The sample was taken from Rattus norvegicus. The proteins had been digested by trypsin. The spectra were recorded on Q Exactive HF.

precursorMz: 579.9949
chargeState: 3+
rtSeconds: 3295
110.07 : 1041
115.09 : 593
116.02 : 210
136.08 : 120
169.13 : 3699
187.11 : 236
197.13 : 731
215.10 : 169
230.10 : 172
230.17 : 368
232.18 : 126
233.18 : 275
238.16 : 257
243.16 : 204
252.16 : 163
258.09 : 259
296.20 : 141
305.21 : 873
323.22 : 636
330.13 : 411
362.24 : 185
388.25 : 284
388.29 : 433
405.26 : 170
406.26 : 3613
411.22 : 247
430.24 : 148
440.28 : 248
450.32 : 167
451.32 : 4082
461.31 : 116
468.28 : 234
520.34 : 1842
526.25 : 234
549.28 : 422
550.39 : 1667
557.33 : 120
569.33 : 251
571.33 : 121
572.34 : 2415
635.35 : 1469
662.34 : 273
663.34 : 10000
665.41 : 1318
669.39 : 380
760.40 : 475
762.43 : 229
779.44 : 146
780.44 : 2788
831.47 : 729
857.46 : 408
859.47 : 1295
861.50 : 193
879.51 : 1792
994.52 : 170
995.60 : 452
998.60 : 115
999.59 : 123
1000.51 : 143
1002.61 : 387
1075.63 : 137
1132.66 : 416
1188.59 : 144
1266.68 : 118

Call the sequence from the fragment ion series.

Precursor neutral mass is 1736.963 Da (m/z 579.9949, charge state 3+).

Series: y; read from: C-terminus; start: water plus a proton (19.018):
y1 451.32: +432.30 = K(+304.21)
y2 550.39: +99.07 = V
y3 665.41: +115.02 = D
y4 780.44: +115.03 = D
y5 879.51: +99.07 = V
y7 1075.63: +196.12 = a gap that fits P + V (order open)
Subtract the last y ion from the whole peptide (MH+): 662.34 = a gap that this step does not resolve

Series: b; read from: N-terminus; start: a proton (1.007):
b1 406.26: +405.25 = T with the terminal +304.21
b3 663.34: +257.08 = a gap that fits C(+57.02) + P (order open)
b4 760.40: +97.06 = P
b5 859.47: +99.07 = V
b(n) 1188.59: +329.12 = a gap that this step does not resolve
Step from the last b ion to MH+ less water: 531.37 = a gap that fits K(+304.21) + V (order open)

From these steps alone: (+304.21)-T<gap 257.08>PVVDDVK(+304.21).

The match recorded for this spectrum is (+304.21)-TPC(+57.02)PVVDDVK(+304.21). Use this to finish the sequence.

257.08 = PC(+57.02) (calculated 257.083)
Peptide mass: 1736.963 Da (calculated).

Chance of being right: 0.99
Identified fragments: 451.32 is y1, 550.39 is y2, 665.41 is y3, 780.44 is y4, 879.51 is y5, 1075.63 is y7, 406.26 is b1, 663.34 is b3, 760.40 is b4, 859.47 is b5, 1188.59 is b8, 762.43 is y4-18, 861.50 is y5-18, 635.35 is a3, 831.47 is a5, 169.13 is internal PV-28, 187.11 is internal VD-28, 197.13 is internal PV, 215.10 is internal VD, 230.10 is internal PC(+57.02)-28, 258.09 is internal PC(+57.02), 296.20 is internal PVV, 330.13 is internal VDD, 411.22 is internal PVVD, 526.25 is internal PVVDD, 305.21 is cleaved tag